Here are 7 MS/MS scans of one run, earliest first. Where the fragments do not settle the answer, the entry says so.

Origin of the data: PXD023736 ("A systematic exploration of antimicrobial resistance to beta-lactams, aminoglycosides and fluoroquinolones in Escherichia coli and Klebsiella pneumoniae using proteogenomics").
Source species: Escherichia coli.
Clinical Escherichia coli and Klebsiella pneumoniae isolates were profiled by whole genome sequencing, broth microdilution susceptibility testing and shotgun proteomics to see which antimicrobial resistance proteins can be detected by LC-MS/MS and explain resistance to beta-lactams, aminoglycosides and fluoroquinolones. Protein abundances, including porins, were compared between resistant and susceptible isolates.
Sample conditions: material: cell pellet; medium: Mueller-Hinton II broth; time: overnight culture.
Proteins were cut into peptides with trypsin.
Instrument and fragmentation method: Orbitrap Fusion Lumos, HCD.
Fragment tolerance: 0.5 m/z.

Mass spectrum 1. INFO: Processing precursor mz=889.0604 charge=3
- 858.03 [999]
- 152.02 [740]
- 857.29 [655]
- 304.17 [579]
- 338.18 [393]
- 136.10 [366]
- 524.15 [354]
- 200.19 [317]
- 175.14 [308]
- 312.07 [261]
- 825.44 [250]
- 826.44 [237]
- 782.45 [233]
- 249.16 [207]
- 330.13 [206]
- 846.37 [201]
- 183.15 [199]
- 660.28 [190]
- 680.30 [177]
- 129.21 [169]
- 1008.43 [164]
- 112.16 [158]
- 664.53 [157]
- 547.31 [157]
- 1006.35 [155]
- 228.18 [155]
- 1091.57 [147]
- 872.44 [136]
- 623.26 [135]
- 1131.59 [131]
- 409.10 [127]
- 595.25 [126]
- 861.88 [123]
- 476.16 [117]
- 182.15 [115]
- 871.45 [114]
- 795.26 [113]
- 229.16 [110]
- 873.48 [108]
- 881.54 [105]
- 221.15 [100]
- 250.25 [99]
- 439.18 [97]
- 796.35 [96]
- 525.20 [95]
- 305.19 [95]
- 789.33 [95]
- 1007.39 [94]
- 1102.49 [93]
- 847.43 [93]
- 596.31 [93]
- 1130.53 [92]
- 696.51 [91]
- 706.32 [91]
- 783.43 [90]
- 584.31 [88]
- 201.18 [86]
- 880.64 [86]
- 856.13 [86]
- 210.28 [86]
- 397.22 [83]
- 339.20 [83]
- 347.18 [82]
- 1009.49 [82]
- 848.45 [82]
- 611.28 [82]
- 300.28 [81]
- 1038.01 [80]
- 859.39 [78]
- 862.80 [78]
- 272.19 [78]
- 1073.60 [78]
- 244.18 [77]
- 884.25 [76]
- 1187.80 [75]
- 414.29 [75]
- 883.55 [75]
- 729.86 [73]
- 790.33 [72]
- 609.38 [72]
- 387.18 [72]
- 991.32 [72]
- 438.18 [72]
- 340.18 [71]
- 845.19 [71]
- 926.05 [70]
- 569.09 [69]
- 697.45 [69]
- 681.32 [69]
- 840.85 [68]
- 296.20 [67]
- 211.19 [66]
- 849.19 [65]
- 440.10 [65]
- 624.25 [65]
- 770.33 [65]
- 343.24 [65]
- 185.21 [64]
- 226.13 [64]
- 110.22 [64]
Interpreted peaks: y1 (175.14), y2 (304.17), y3++ (210.28), y4 (476.16), y5 (547.31), y6 (660.28), y7 (789.33), y8 (846.37), y9 (1006.35), y15++ (858.03), b2 (228.18), b10 (1008.43), b4-H2O (438.18), b4-NH3 (439.18), a2 (200.19), y8 M+1 (847.43), y9 M+1 (1007.39), b10 M+1 (1009.49)
Sequence: QVIDASHAEGKW[Dioxidation]TGM[Oxidation]C[Carbamidomethyl]GELAGDER
Reliability: 85%
Other contenders: none

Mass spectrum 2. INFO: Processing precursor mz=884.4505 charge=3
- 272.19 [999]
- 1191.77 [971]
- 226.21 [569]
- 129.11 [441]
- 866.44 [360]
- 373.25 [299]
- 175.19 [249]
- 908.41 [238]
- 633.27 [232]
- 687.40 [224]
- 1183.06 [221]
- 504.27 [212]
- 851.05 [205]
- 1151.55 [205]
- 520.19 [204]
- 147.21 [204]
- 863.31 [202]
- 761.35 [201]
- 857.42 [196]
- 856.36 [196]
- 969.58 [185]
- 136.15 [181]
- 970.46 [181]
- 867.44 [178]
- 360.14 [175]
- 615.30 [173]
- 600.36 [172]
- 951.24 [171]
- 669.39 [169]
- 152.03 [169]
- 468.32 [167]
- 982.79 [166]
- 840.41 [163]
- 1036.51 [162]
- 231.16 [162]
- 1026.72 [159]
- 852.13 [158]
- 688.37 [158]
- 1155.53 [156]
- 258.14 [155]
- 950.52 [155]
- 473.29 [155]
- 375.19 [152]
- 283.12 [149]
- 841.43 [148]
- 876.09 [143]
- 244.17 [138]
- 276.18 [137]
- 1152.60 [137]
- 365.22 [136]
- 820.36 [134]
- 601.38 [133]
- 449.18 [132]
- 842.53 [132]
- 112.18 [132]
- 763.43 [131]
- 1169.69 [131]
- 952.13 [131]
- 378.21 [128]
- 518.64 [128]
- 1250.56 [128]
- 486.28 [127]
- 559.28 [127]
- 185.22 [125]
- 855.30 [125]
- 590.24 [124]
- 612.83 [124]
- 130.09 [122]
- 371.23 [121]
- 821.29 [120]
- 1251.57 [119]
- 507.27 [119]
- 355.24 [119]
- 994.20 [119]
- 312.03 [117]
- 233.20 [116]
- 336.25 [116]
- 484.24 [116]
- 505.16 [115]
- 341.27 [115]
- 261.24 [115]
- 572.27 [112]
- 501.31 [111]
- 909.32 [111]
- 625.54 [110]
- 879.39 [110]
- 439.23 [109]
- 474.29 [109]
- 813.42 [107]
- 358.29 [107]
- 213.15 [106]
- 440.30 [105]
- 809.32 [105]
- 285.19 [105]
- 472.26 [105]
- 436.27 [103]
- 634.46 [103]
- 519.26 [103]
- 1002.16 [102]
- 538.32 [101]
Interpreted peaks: y1 (147.21), y2 (276.18), y5 (504.27), y6 (633.27), y7 (761.35), y8 (908.41), y9 (1036.51), y10 (1151.55), y11 (1250.56), y18++ (982.79), b2 (226.21), b4 (501.31), b5 (600.36), b6 (687.40), b9 (969.58), y1-H2O (129.11), y2-H2O (258.14), y5-H2O (486.28), y6-H2O (615.30), b3-H2O (336.25), b4-NH3 (484.24), b6-H2O (669.39), b11-H2O (1155.53), a4 (473.29), y6 M+1 (634.46), y8 M+1 (909.32), y10 M+1 (1152.60), y11 M+1 (1251.57)
Sequence: KPQFVSPGQM[Oxidation]GNIVDKFKEGGNEK via the M+1 peak
Reliability: 90%
Other contenders: KPQFVSPGQM[Oxidation]GN[Deamidated]IVDKFKEGGNEK 5%
Deamidation and a 13C precursor both add about 1 Da.

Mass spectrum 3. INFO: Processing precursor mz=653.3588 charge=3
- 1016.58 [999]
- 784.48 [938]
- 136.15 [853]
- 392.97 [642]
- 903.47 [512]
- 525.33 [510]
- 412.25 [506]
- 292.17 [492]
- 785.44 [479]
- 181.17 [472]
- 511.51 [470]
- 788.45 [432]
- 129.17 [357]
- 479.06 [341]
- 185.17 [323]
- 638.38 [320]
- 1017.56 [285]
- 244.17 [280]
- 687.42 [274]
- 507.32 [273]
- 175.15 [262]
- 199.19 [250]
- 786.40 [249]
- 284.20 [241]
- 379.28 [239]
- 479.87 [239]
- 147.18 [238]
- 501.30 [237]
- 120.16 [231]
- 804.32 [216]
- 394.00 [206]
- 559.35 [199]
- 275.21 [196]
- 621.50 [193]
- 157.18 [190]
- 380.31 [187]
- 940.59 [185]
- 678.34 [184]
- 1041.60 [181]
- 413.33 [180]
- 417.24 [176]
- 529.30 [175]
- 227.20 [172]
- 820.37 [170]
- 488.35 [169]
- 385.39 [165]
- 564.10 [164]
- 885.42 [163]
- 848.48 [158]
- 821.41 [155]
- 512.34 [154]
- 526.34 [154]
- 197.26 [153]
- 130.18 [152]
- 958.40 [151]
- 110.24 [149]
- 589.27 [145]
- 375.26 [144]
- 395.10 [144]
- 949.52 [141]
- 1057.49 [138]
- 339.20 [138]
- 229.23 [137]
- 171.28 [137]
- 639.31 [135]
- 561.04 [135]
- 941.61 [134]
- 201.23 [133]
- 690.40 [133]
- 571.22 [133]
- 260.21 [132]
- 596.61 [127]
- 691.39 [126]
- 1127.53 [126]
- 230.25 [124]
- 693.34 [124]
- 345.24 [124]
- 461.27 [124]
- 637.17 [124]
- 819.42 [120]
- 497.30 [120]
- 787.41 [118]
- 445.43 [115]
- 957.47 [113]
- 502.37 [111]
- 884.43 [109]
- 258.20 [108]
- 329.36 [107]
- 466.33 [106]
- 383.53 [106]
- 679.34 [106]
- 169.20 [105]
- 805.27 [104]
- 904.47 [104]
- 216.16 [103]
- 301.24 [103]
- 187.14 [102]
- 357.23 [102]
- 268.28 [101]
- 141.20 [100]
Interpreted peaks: y1 (147.18), y2 (260.21), y4 (501.30), y6 (687.42), y7 (784.48), y7++ (392.97), y9 (940.59), y10 (1041.60), b2 (199.19), b5 (589.27), b7 (804.32), y1-H2O (129.17), b2-H2O (181.17), b5-H2O (571.22), y7 M+1 (785.44), b7 M+1 (805.27), y9 M+1 (941.61)
Sequence: TPEW[Trp->Kynurenin]ASQITGVPADKIIK
Reliability: 85%
Other contenders: none

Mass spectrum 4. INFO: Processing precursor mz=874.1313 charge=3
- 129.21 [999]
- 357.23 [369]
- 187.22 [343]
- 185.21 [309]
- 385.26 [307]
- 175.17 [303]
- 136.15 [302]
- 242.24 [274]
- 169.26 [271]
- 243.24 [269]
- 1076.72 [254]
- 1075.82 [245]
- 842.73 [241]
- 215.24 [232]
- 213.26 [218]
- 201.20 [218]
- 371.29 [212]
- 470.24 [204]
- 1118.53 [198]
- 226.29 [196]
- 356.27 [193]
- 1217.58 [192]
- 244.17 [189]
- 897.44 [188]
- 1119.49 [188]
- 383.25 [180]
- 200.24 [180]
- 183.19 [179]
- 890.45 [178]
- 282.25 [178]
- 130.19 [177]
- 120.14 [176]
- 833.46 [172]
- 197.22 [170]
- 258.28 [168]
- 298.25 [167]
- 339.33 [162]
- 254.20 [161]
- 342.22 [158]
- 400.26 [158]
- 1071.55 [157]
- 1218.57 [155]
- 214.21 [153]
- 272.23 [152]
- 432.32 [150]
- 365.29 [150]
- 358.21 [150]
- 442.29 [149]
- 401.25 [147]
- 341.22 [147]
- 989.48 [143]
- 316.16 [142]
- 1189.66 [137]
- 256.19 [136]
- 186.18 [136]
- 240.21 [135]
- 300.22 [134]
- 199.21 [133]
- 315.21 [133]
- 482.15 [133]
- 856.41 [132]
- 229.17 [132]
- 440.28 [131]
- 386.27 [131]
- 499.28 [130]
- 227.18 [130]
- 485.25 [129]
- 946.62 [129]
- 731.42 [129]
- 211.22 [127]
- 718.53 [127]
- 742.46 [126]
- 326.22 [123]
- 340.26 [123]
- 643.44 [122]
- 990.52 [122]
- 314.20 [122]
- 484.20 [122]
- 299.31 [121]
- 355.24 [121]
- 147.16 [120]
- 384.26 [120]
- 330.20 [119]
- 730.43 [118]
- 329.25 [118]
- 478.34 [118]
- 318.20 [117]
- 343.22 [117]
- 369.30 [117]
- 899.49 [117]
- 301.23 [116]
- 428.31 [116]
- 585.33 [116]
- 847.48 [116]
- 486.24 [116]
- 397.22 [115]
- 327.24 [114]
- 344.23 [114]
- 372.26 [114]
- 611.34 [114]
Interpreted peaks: y1 (175.17), y4 (432.32), y7 (730.43), y8 (890.45), y9 (989.48), y10 (1118.53), y11 (1217.58), y20++ (1075.82), y22++ (1189.66), b2 (242.24), b3 (357.23), b4 (470.24), y2-H2O (256.19), a3 (329.25), y11 M+1 (1218.57)
Sequence: LKDLPAITLDGHQVEVC[Carbamidomethyl]ANIGTVR via the M+1 peak
Reliability: 45%
Other contenders: LKDLPAITLDGHQ[Deamidated]VEVC[Carbamidomethyl]ANIGTVR 40%
Deamidation and a 13C precursor both add about 1 Da.

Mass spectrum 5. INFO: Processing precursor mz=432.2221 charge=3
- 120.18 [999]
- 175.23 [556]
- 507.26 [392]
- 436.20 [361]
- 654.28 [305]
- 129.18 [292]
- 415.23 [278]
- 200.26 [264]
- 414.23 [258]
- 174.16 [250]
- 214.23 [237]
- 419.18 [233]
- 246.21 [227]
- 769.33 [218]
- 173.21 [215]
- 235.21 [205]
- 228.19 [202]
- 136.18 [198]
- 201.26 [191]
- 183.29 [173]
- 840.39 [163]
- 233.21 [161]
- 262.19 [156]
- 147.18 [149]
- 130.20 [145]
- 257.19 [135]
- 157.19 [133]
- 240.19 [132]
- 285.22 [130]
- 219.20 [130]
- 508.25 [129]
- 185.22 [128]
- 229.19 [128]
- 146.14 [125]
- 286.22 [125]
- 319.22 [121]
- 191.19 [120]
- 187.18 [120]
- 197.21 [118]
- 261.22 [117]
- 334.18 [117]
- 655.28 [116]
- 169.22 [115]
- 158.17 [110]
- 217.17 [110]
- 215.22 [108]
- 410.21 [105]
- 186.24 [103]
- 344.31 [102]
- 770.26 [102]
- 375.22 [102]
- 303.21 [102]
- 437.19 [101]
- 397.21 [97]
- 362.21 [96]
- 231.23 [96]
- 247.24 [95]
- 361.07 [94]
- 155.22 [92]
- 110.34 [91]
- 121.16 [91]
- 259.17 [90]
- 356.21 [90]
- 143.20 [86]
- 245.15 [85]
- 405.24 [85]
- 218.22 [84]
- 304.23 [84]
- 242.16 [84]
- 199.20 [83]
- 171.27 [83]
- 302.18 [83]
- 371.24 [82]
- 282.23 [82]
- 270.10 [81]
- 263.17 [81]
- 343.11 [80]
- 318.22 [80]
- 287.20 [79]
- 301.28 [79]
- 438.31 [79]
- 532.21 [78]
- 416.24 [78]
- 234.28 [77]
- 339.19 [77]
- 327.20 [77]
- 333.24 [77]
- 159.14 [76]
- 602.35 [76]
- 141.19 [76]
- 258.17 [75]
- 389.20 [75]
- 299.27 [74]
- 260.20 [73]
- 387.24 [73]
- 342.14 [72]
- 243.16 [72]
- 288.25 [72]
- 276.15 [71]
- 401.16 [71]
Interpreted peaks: y1 (175.23), y2 (246.21), y3 (436.20), y4 (507.26), y5 (654.28), y6 (769.33), y7 (840.39), b4 (342.14), y3-NH3 (419.18), b3 or y2-H2O (228.19), F immonium (120.18), y3 M+1 (437.19), y4 M+1 (508.25), y5 M+1 (655.28), y6 M+1 (770.26)
Sequence: GAVNLADFAW[Trp->Kynurenin]AR
Reliability: 90%
Other contenders: none

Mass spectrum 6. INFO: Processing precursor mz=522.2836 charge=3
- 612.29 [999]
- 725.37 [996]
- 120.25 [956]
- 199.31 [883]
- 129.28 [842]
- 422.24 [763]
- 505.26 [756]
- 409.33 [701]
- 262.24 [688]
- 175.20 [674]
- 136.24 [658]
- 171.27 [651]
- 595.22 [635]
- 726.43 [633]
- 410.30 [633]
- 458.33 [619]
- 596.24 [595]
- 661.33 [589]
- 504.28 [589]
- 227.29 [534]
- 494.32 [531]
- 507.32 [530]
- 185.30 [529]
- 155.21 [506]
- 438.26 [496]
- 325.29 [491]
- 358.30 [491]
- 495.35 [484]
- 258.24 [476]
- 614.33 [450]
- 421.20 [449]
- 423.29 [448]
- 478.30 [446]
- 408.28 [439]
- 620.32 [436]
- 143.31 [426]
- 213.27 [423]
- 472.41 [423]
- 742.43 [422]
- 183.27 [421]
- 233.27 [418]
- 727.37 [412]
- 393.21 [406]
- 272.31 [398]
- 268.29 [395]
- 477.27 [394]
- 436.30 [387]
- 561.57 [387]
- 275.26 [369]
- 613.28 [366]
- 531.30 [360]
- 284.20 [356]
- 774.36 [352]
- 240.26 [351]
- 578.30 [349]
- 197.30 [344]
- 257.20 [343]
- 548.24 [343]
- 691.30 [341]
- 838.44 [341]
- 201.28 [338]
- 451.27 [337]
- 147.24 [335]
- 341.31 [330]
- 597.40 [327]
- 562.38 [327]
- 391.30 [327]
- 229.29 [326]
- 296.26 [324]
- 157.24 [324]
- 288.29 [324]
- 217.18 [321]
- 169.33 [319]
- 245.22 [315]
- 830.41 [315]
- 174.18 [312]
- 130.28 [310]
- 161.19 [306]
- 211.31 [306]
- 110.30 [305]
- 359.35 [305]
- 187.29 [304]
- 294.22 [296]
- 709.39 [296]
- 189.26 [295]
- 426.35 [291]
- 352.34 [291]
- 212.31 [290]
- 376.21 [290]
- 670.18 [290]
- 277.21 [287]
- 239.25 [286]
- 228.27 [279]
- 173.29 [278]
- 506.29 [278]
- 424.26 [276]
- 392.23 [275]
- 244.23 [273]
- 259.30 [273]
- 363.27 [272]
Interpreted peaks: y1 (147.24), y2 (275.26), y3 (422.24), y4 (612.29), y5 (725.37), y5++ (363.27), y6 (838.44), y9++ (561.57), b2 (189.26), b7 (614.33), b10++ (477.27), b5-H2O (426.35), b8-H2O (709.39), a2 (161.19), a3 (262.24), y4 M+1 (613.28)
Sequence: TSTPGLGLLLW[Trp->Kynurenin]M[Oxidation]QK
Reliability: 90%
Other contenders: none

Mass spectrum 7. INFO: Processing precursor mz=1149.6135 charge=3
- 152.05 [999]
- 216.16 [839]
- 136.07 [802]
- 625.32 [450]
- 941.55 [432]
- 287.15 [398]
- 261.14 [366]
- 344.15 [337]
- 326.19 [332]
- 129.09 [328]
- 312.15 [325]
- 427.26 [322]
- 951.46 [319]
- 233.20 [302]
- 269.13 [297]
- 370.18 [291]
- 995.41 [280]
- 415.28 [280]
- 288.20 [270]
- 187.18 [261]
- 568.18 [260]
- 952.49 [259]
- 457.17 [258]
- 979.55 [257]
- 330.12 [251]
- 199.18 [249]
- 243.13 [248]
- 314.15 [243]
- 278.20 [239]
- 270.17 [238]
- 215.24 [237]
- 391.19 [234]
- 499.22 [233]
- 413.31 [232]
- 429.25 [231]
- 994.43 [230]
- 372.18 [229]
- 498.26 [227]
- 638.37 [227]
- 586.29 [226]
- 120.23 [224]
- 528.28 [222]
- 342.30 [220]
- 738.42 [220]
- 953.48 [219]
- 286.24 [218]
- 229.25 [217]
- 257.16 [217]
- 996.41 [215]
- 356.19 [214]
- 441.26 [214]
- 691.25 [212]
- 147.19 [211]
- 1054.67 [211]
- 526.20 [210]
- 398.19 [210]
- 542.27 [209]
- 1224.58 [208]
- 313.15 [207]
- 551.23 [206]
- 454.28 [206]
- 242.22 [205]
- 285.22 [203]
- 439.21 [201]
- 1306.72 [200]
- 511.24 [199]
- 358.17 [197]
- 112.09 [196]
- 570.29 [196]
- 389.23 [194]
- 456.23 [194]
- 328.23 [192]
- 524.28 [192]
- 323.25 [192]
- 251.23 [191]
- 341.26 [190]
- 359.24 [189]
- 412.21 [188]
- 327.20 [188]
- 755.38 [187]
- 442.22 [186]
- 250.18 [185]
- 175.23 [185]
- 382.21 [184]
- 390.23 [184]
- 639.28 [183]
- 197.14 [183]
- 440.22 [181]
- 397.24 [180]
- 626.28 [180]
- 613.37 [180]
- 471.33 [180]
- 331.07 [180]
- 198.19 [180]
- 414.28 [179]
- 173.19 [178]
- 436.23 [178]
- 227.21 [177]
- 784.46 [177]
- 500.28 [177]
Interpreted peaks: y1 (147.19), y3++ (152.05), y6 (625.32), y7 (738.42), y10 (951.46), y15 (1306.72), b3 (287.15), b5 (457.17), b6 (528.28), b10 (784.46), y1-H2O (129.09), y5-NH3 (551.23), b3-H2O (269.13), b4-H2O (382.21), b5-H2O (439.21), b6-NH3 (511.24), b13-NH3 (994.43), a4 (372.18), a5 (429.25), b2 or y4++ (216.16), y5 or b7-NH3 (568.18), y6 M+1 (626.28)
Sequence: NTAIGAGAGALGGAVLTDGSTLGTLGGAAVGGVIGHQVGK via the M+1 peak
Reliability: 70%
Other contenders: none